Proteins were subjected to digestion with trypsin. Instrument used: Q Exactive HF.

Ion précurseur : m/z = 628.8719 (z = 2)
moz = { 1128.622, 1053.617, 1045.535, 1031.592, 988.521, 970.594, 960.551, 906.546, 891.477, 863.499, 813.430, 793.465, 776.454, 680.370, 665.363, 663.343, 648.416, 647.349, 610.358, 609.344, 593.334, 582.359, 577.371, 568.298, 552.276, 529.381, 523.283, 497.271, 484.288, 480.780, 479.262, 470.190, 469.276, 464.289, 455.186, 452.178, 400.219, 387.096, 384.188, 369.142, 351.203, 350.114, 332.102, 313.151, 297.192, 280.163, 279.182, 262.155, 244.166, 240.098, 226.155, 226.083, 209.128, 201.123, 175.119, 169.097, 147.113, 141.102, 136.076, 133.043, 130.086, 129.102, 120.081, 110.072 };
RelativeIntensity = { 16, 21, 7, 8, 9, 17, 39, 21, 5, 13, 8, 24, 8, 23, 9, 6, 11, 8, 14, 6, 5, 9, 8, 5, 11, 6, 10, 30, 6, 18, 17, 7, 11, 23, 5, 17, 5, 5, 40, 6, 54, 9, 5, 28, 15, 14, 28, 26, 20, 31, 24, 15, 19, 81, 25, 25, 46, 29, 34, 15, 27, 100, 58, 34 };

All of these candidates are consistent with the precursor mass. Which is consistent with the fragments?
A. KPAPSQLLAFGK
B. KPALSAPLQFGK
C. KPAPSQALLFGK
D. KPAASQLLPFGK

The answer is C. Count the b and y ions that match: 14 for A, 11 for B, 18 for C and 10 for D.

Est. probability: 99%
Identified fragments: y1-18 at 129.102; F immonium at 120.081; y3 at 351.203; y1 at 147.113; internal APSQ at 384.188; y9 at 960.551; internal PSQAL at 497.271; internal PA-28 at 141.102; b3-18 at 279.182; internal PSQ at 313.151; y1-17 at 130.086; internal PA at 169.097; b2 at 226.155; b8 at 793.465; b7 at 680.370; y4 at 464.289; b10 at 1053.617; b9 at 906.546; b2-17 at 209.128; y9^2 at 480.780; y11 at 1128.622; b3 at 297.192; internal PSQALL at 610.358; b3-17 at 280.163; y8 at 863.499; y6 at 648.416; internal PAPSQA at 552.276; y7 at 776.454; y5 at 577.371; y10 at 1031.592; b7-17 at 663.343; b6 at 609.344; internal SQAL at 400.219